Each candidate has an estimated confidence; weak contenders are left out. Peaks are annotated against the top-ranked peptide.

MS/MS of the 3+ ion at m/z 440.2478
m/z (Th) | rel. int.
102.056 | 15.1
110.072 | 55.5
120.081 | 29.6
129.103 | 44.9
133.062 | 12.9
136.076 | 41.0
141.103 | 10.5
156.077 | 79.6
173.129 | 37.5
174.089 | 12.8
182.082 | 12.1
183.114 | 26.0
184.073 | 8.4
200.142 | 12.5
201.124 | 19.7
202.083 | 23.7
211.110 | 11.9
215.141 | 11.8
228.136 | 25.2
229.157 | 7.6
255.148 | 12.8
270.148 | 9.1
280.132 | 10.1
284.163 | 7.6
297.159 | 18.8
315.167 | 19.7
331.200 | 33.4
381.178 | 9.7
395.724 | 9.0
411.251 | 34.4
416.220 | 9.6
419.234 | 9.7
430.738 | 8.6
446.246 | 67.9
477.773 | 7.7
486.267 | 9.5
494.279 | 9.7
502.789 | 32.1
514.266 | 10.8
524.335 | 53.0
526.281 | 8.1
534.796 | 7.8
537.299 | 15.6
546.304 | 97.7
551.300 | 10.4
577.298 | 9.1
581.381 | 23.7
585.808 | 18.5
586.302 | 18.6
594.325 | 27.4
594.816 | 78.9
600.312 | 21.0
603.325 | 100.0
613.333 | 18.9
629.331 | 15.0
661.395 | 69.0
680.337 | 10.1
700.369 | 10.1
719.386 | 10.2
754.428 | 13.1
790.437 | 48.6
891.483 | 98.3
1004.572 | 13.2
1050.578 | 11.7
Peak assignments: y1+ 156.077, y2+ 255.148, y3+ 411.251, y4+ 524.335, y5+ 661.395, y5++ 331.200, y6+ 790.437, y6++ 395.724, y7+ 891.483, y7++ 446.246, y8+ 1004.572, y8++ 502.789, y9++ 546.304, y10++ 603.325, b2+ 228.136, b3+ 315.167, y8-NH3++ 494.279, y9-H2O++ 537.299, y10-H2O++ 594.325, y10-NH3++ 594.816, b2-NH3+ 211.110, b3-H2O+ 297.159, a2+ 200.142, int. SL-CO 173.129, int. NS-CO 174.089, int. SL-H2O 183.114, int. NS-H2O 184.073, int. SL 201.124, int. NS 202.083, int. LT 215.141, int. NSLT 416.220, immonium E 102.056, immonium H 110.072
Best candidate: INSLTEHLRVH
ID confidence: 99%
Calculated monoisotopic mass: 1317.7153 Da
Error: +4.7 ppm
Explained intensity: 73%
Bond coverage: 10 of 10
Precursor neutral mass: 1317.722 Da

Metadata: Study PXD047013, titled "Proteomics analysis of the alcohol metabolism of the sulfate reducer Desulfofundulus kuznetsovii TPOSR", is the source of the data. Source organism: Desulfofundulus sp. TPOSR. The sample: strain: TPOSR (DSM 110707); genome: GCF_011393055.1; material: cells; time: mid-exponential phase. Protease for the digest: trypsin. Run on Orbitrap Exploris 480, fragmented with HCD.